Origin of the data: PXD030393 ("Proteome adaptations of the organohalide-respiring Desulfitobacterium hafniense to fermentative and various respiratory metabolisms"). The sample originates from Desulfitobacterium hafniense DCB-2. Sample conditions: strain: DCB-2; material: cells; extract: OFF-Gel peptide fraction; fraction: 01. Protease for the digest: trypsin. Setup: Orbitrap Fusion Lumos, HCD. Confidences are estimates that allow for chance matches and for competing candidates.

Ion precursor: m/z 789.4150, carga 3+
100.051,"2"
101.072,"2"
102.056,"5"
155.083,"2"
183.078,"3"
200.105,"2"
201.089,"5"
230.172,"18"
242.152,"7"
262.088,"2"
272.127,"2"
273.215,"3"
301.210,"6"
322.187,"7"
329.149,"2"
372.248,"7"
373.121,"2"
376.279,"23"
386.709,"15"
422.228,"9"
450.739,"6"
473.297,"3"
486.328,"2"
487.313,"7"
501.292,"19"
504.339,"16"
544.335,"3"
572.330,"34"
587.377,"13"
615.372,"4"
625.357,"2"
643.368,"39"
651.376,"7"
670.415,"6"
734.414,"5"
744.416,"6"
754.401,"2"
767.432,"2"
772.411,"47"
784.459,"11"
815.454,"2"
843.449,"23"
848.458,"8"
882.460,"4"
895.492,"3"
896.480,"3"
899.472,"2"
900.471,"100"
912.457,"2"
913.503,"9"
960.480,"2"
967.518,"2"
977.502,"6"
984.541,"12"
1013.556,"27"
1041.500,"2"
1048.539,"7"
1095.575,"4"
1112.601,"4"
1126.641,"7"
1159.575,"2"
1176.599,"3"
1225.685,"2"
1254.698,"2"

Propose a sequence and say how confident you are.
* (tmt)-AAEAAEAGLLQAENM(ox)M(ox)QK(tmt)	99%

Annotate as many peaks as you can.
376.279 y1, 504.339 y2, 651.376 y3, 912.457 y5, 1041.500 y6, 301.210 b1, 372.248 b2, 501.292 b3, 572.330 b4, 643.368 b5, 772.411 b6, 843.449 b7, 900.471 b8, 1013.556 b9, 1126.641 b10, 1254.698 b11, 486.328 y2-H2O, 487.313 y2-NH3, 587.377 y3-CH4SO, 734.414 y4-CH4SO, 848.458 y5-CH4SO, 977.502 y6-CH4SO, 1048.539 y7-CH4SO, 1176.599 y8-CH4SO, 625.357 b5-H2O, 754.401 b6-H2O, 882.460 b8-H2O, 273.215 a1, 473.297 a3, 544.335 a4, 615.372 a5, 744.416 a6, 815.454 a7, 183.078 internal AE-H2O, 200.105 internal QA, 201.089 internal AE, 242.152 internal LQ, 262.088 internal NM(ox), 272.127 internal AEA, 329.149 internal QAE, 101.072 Q immonium, 102.056 E immonium, 230.172 tag ion

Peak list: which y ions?
y1, y2, y3, y5 and y6.

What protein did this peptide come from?
Methyl-accepting chemotaxis sensory transducer (Dhaf_0686, B8FVW4), residues 199 to 216.

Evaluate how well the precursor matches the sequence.
Expected m/z 789.4081; deviation +8.8 ppm.

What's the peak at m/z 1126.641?
The ion b10 accounts for m/z 1126.641: the first 10 residues (AAEAAEAGLL), charge 1+.